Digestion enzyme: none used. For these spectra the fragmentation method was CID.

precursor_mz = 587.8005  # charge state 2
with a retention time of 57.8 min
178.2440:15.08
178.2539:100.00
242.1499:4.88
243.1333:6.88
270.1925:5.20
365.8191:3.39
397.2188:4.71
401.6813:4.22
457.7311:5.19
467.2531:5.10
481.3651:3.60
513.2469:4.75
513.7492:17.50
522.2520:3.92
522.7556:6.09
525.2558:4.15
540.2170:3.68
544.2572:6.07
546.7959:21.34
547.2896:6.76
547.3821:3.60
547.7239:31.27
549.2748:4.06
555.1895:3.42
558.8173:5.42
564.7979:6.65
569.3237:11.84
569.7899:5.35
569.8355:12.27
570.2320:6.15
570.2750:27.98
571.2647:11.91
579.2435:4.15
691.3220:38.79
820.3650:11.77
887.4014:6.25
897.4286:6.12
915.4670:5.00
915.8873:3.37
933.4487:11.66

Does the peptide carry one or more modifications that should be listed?
Yes. Mods: oxidation on M6.

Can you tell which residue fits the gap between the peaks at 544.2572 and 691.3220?
Spacing 147.0648 -> phenylalanine (F), residue mass 147.0684.

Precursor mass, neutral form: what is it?
Using (m/z − 1.00728) × 2, the mass is 1173.586 Da.

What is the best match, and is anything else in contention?
  QLLEFM[Oxidation]HQL [0.99]

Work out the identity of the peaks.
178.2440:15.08 ?
178.2539:100.00 ?
242.1499:4.88 b2
243.1333:6.88 y2-NH3
270.1925:5.20 ?
365.8191:3.39 ?
397.2188:4.71 y3
401.6813:4.22 y6-H2O²⁺
457.7311:5.19 ?
467.2531:5.10 b4-NH3
481.3651:3.60 ?
513.2469:4.75 b8-H2O²⁺
513.7492:17.50 ?
522.2520:3.92 b8²⁺
522.7556:6.09 ?
525.2558:4.15 ?
540.2170:3.68 ?
544.2572:6.07 y4
546.7959:21.34 ?
547.2896:6.76 ?
547.3821:3.60 ?
547.7239:31.27 ?
549.2748:4.06 ?
555.1895:3.42 ?
558.8173:5.42 ?
564.7979:6.65 ?
569.3237:11.84 ?
569.7899:5.35 ?
569.8355:12.27 ?
570.2320:6.15 ?
570.2750:27.98 ?
571.2647:11.91 ?
579.2435:4.15 ?
691.3220:38.79 y5
820.3650:11.77 y6
887.4014:6.25 ?
897.4286:6.12 b7-H2O
915.4670:5.00 ?
915.8873:3.37 ?
933.4487:11.66 y7

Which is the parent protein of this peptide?
Rap guanine nucleotide exchange factor 2 (RAPGEF2, Q9Y4G8), residues 125 to 133 (other genes whose proteins hold it: 1).

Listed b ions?
b2 and b8.

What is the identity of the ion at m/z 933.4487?
Ion y7 is the peak at m/z 933.4487: the last 7 residues (LEFMHQL), charge 1+.

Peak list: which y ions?
y3, y4, y5, y6 and y7.